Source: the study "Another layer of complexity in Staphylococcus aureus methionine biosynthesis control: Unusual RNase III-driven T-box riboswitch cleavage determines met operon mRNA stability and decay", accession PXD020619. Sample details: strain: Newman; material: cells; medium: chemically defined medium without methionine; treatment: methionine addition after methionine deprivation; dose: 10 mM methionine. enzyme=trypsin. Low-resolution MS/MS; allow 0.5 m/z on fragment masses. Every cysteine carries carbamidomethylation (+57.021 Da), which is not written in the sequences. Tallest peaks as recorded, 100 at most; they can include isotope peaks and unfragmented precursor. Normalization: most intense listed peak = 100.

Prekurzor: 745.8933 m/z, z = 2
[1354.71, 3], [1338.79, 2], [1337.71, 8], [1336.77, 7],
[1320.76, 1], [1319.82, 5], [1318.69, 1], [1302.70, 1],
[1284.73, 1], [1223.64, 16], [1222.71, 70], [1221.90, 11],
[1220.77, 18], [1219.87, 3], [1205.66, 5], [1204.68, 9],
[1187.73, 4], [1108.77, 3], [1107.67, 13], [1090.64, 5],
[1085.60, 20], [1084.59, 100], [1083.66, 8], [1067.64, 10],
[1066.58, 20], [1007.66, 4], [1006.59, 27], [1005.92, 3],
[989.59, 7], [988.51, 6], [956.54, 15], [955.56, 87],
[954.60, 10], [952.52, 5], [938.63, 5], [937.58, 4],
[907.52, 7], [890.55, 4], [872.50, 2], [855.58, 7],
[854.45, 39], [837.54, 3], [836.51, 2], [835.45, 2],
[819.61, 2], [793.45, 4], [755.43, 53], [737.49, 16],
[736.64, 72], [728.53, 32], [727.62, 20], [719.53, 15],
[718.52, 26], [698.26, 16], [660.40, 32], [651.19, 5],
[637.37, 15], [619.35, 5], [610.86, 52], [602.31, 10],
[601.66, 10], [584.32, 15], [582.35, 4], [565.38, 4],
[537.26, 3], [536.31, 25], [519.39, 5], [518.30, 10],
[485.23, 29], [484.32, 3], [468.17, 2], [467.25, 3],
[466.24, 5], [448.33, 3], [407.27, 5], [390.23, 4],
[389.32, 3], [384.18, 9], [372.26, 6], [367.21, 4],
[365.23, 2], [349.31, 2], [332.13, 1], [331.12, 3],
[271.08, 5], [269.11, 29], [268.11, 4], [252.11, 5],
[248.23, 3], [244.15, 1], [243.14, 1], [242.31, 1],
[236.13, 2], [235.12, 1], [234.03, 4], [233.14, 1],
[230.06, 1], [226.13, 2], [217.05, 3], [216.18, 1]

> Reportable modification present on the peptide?
Yes, namely a heavy SILAC label on K4 and a heavy SILAC label on K14.

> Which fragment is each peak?
269.11 → y2
384.18 → y3
485.23 → y4
584.32 → y5
698.26 → y6
755.43 → y7
854.45 → y8
955.56 → y9
1084.59 → y10
1220.77 → y11
610.86 → y11++
1319.82 → y12
660.40 → y12++
271.08 → b3
407.27 → b4
536.31 → b5
637.37 → b6
793.45 → b8
907.52 → b9
1006.59 → b10
1107.67 → b11
1222.71 → b12
1336.77 → b13
252.11 → y2-NH3
367.21 → y3-NH3
837.54 → y8-NH3
937.58 → y9-H2O
1066.58 → y10-H2O
389.32 → b4-H2O
390.23 → b4-NH3
518.30 → b5-H2O
619.35 → b6-H2O
718.52 → b7-H2O
890.55 → b9-NH3
988.51 → b10-H2O
989.59 → b10-NH3
1090.64 → b11-NH3
1204.68 → b12-H2O
1318.69 → b13-H2O
243.14 → a3
537.26 → b5 M+1
719.53 → b7-H2O M+1
855.58 → y8 M+1
956.54 → y9 M+1
1007.66 → b10 M+1
1067.64 → y10-H2O M+1
1085.60 → y10 M+1
1108.77 → b11 M+1
1221.90 → y11 M+1
1223.64 → b12 M+1
1320.76 → y12 M+1

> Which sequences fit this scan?
GNVK[+8.0142]ETVGNVTDNK[+8.0142] (prob. 0.99)